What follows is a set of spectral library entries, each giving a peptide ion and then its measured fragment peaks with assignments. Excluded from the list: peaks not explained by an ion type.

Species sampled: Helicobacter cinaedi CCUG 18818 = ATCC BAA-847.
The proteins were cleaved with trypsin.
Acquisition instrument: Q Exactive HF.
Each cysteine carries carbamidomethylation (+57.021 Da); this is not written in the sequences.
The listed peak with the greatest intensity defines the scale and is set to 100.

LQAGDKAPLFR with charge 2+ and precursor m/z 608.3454
peak 120.08 9.8 Imm-F
peak 172.11 2.3 int QA-28
peak 175.12 16.8 y1
peak 200.10 3.3 int QA
peak 211.14 2.2 int PL
peak 214.15 2.3 a2
peak 225.12 18.1 b2-17
peak 242.15 42.7 b2
peak 244.09 3.8 int AGD
peak 244.13 5.0 int DK
peak 305.16 3.0 y2-17
peak 313.19 6.5 b3
peak 322.19 3.2 y2
peak 358.21 2.3 int PLF
peak 366.23 3.6 y6^2
peak 372.19 4.8 int AGDK
peak 452.26 4.4 y8^2
peak 487.77 20.4 y9^2
peak 515.30 7.1 y4-17
peak 532.32 51.3 y4
peak 542.80 19.3 y10-18^2
peak 543.29 31.2 y10-17^2
peak 551.80 8.3 y10^2
peak 586.34 2.7 y5-17
peak 603.36 37.9 y5
peak 684.37 3.4 b7
peak 731.45 47.2 y6
peak 846.48 10.0 y7
peak 886.47 2.2 y8-17
peak 903.50 43.9 y8
peak 957.52 4.8 y9-17
peak 974.54 100.0 y9
peak 1085.57 4.3 y10-17
peak 1102.60 4.0 y10
Match probability: 99%

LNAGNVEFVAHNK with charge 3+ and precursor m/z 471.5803
peak 102.06 26.9 Imm-E
peak 110.07 37.9 Imm-H
peak 120.08 64.9 Imm-F
peak 129.07 16.9 int AG
peak 129.10 46.9 y1-18
peak 147.11 14.8 y1
peak 158.09 29.4 int NA-28
peak 172.07 24.3 int GN
peak 186.09 34.5 int NA
peak 200.14 16.6 a2
peak 209.10 22.9 int AH
peak 211.11 29.5 b2-17
peak 228.13 48.5 b2
peak 243.11 49.2 int NAG
peak 252.11 26.6 int HN
peak 261.16 61.4 y2
peak 323.15 14.7 int AHN
peak 357.15 12.1 int NAGN
peak 381.19 16.4 y3-17
peak 398.21 72.0 y3
peak 453.21 18.1 b5-17
peak 455.24 15.5 int FVAH
peak 469.25 86.7 y4
peak 552.28 14.5 b6-17
peak 568.32 63.7 y5
peak 569.31 23.8 b6
peak 698.34 16.4 b7
peak 715.39 100.0 y6
peak 826.41 28.6 y7-18
peak 844.43 87.9 y7
peak 943.49 15.9 y8
peak 1114.55 18.5 y10
Match probability: 99%

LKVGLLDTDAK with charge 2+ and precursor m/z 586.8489
peak 129.10 100.0 y1-18
peak 130.09 3.0 y1-17
peak 147.11 5.8 y1
peak 157.10 1.7 int VG
peak 200.14 1.4 y2-18
peak 201.12 1.7 y2-17
peak 218.15 11.3 y2
peak 225.16 2.8 b2-17
peak 229.12 1.2 int LD
peak 242.19 13.9 b2
peak 270.18 2.6 int VGL
peak 323.24 2.1 b3-18
peak 333.18 2.8 y3
peak 341.25 6.6 b3
peak 398.28 1.3 b4
peak 399.22 1.5 int GLLD
peak 445.19 1.8 int LDTD
peak 511.36 1.3 b5
peak 530.31 5.3 y10^2
peak 549.25 6.0 y5
peak 644.33 1.2 y6-18
peak 662.33 5.7 y6
peak 775.42 2.9 y7
peak 814.43 1.7 y8-18
peak 832.44 22.9 y8
peak 955.55 1.3 b9
Match probability: 99%

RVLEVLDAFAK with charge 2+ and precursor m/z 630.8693
peak 102.06 5.1 Imm-E
peak 120.08 68.5 Imm-F
peak 129.10 89.7 y1-18
peak 130.09 29.5 y1-17
peak 147.11 45.9 y1
peak 200.14 10.1 y2-18
peak 201.12 5.8 y2-17
peak 215.14 4.5 int LE-28
peak 218.15 40.5 y2
peak 229.12 11.7 int EV
peak 239.15 6.0 b2-17
peak 243.13 7.0 int LE
peak 365.22 10.8 y3
peak 413.24 7.2 b7^2
peak 436.26 19.0 y4
peak 498.31 9.2 b4
peak 597.37 19.8 b5
peak 710.46 9.5 b6
peak 825.48 100.0 b7
peak 896.52 61.1 b8
peak 1015.59 27.5 a9
peak 1043.59 30.7 b9
peak 1086.63 22.8 a10
peak 1114.62 17.9 b10
Match probability: 99%

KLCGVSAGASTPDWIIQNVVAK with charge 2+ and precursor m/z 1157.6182
peak 129.10 57.9 y1-18
peak 147.11 27.5 y1
peak 159.09 31.8 Imm-W
peak 214.12 19.3 int NV
peak 218.06 20.1 int CG
peak 218.15 50.7 y2
peak 242.15 21.5 int IQ
peak 242.19 15.0 b2
peak 243.11 33.3 int QN
peak 274.12 15.7 int LC
peak 313.19 17.8 int NVV
peak 317.13 69.4 int CGV
peak 317.22 77.2 y3
peak 342.18 34.1 int QNV
peak 356.19 28.3 int IQN
peak 399.17 27.6 int PDW
peak 402.22 42.1 b3
peak 416.29 26.7 y4
peak 455.26 17.7 int IQNV
peak 512.25 34.3 int PDWI
peak 530.32 100.0 y5
peak 558.31 77.5 b5
peak 641.36 24.0 y6-17
peak 645.34 22.0 b6
peak 658.39 73.9 y6
peak 715.84 22.1 b14^2
peak 716.36 62.8 b7
peak 771.47 64.2 y7
peak 773.39 20.3 b8
peak 844.43 60.4 b9
peak 884.56 17.3 y8
peak 931.46 28.1 b10
peak 949.97 17.5 b18^2
peak 999.49 15.2 b19^2
peak 1014.50 31.6 b11-18
peak 1032.52 83.6 b11
peak 1070.64 37.1 y9
peak 1149.10 23.3 p-17^2
peak 1244.59 61.4 b13
peak 1282.71 84.7 y11
peak 1383.75 16.9 y12
peak 1430.66 26.1 b14
peak 1470.79 34.6 y13
peak 1543.77 53.5 b15
peak 1598.84 44.6 y15
peak 1656.84 29.0 b16
peak 1669.87 20.8 y16
peak 1756.91 42.3 y17
Match probability: 99%